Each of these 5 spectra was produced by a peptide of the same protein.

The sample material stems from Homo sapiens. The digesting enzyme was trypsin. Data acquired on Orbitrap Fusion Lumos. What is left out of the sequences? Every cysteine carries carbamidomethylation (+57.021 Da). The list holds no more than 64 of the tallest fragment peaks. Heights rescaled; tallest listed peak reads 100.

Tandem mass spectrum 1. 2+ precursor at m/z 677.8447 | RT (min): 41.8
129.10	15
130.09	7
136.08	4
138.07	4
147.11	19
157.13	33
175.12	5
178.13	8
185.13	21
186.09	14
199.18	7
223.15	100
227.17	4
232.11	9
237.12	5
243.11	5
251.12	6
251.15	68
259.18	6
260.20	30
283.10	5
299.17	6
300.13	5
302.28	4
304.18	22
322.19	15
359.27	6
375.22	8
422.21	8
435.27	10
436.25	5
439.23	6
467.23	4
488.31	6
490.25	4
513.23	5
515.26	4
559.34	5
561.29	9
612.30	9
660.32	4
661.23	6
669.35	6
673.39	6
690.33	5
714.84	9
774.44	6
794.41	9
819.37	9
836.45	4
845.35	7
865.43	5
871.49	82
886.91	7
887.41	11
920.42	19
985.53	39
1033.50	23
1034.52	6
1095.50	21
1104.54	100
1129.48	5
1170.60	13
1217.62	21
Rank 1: HIAITEEADDLK
Confidence: near certain
Close rivals: none found
Peak annotations:
* 147.11 = y(1)
* 260.20 = y(2)
* 375.22 = y(3)
* 490.25 = y(4)
* 561.29 = y(5)
* 690.33 = y(6)
* 819.37 = y(7)
* 920.42 = y(8)
* 1033.50 = y(9)
* 1104.54 = y(10)
* 1217.62 = y(11)
* 251.15 = b(2)
* 322.19 = b(3)
* 435.27 = b(4)
* 794.41 = b(7)
* 1095.50 = b(10)
* 129.10 = y(1)-H2O
* 130.09 = y(1)-NH3
* 304.18 = b(3)-H2O
* 223.15 = a(2)
* 157.13 = IA-CO internal
* 185.13 = IA internal

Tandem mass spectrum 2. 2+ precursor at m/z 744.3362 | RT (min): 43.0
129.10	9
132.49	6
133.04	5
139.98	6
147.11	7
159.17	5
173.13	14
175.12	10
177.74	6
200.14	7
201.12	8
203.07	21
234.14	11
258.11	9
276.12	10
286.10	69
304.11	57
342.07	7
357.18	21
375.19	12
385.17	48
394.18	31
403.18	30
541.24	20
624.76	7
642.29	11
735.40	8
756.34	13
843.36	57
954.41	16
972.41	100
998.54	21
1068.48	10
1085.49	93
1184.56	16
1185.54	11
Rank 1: SDTVIESNTFCSK
Confidence: near certain
Close rivals: none found
Peak annotations:
* 147.11 = y(1)
* 234.14 = y(2)
* 394.18 = y(3)
* 541.24 = y(4)
* 642.29 = y(5)
* 756.34 = y(6)
* 843.36 = y(7)
* 972.41 = y(8)
* 1085.49 = y(9)
* 1184.56 = y(10)
* 203.07 = b(2)
* 304.11 = b(3)
* 403.18 = b(4)
* 129.10 = y(1)-H2O
* 286.10 = b(3)-H2O
* 385.17 = b(4)-H2O
* 276.12 = a(3)
* 375.19 = a(4)
* 173.13 = TV-CO internal
* 201.12 = TV internal
* 133.04 = immonium C(cam)

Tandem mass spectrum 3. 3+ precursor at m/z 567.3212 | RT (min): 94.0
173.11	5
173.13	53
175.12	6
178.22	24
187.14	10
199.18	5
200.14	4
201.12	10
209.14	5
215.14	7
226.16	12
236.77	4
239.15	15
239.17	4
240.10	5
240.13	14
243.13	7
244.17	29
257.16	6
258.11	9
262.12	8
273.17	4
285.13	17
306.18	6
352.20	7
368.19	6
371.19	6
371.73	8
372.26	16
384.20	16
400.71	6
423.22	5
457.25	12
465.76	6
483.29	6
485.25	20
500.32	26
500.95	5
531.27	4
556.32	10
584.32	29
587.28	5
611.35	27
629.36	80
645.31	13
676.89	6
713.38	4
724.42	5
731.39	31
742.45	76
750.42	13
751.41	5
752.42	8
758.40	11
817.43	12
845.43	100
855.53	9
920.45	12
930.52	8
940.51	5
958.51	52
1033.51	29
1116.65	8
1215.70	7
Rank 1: SLFHVFNILEQKPK
Confidence: near certain
Close rivals: none found
Peak annotations:
* 244.17 = y(2)
* 372.26 = y(3)
* 500.32 = y(4)
* 629.36 = y(5)
* 742.45 = y(6)
* 371.73 = y(6) 2+
* 855.53 = y(7)
* 1116.65 = y(9)
* 1215.70 = y(10)
* 676.89 = y(11) 2+
* 750.42 = y(12) 2+
* 201.12 = b(2)
* 485.25 = b(4)
* 584.32 = b(5)
* 731.39 = b(6)
* 845.43 = b(7)
* 423.22 = b(7) 2+
* 958.51 = b(8)
* 226.16 = y(2)-H2O
* 483.29 = y(4)-NH3
* 611.35 = y(5)-H2O
* 306.18 = y(5)-H2O 2+
* 713.38 = b(6)-H2O
* 940.51 = b(8)-H2O
* 173.13 = a(2)
* 457.25 = a(4)
* 556.32 = a(5)
* 930.52 = a(8)
* 215.14 = LE-CO internal
* 243.13 = LE internal
* 257.16 = QK internal
* 258.11 = EQ internal
* 262.12 = FN internal
* 285.13 = FH internal
* 371.19 = LEQ internal
* 384.20 = FHV internal
* 531.27 = FHVF internal

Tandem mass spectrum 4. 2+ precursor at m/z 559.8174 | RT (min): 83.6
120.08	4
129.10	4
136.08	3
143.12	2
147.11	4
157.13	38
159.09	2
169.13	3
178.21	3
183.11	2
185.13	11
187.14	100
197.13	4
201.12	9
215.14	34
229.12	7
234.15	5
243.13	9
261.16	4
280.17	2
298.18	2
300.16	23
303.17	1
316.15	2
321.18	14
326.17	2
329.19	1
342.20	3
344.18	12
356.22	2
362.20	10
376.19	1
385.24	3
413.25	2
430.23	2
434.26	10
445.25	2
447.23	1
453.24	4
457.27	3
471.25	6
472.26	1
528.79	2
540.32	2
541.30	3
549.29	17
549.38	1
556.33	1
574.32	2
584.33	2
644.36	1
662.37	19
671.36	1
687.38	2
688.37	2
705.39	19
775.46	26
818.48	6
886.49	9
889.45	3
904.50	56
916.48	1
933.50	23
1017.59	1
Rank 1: TLELIDISSK
Confidence: near certain
Close rivals: none found
Peak annotations:
* 147.11 = y(1)
* 234.15 = y(2)
* 321.18 = y(3)
* 434.26 = y(4)
* 549.29 = y(5)
* 662.37 = y(6)
* 775.46 = y(7)
* 904.50 = y(8)
* 1017.59 = y(9)
* 215.14 = b(2)
* 344.18 = b(3)
* 457.27 = b(4)
* 129.10 = y(1)-H2O
* 303.17 = y(3)-H2O
* 644.36 = y(6)-H2O
* 886.49 = y(8)-H2O
* 197.13 = b(2)-H2O
* 326.17 = b(3)-H2O
* 187.14 = a(2)
* 183.11 = IS-H2O internal
* 201.12 = IS internal
* 229.12 = ID internal
* 243.13 = LE internal
* 316.15 = DIS internal
* 342.20 = LID internal
* 356.22 = LEL internal
* 471.25 = ELID internal

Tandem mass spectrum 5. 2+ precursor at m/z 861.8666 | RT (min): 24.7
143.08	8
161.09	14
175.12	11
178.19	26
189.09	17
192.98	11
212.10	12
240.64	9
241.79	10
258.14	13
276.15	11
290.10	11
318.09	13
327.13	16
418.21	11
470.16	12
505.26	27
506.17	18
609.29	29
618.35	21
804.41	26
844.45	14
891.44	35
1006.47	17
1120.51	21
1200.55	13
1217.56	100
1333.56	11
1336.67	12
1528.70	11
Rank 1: TSSDDPNDSGELTQEK
Confidence: near certain
Close rivals: none found
Peak annotations:
* 276.15 = y(2)
* 505.26 = y(4)
* 618.35 = y(5)
* 804.41 = y(7)
* 891.44 = y(8)
* 1006.47 = y(9)
* 1120.51 = y(10)
* 1217.56 = y(11)
* 609.29 = y(11) 2+
* 189.09 = b(2)
* 506.17 = b(5)
* 258.14 = y(2)-H2O
* 1200.55 = y(11)-NH3
* 161.09 = a(2)
* 212.10 = PN internal
* 290.10 = SSD internal
* 318.09 = SDD internal
* 327.13 = DPN internal

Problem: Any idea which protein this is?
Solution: Oxygen-regulated protein 1 (RP1, P56715).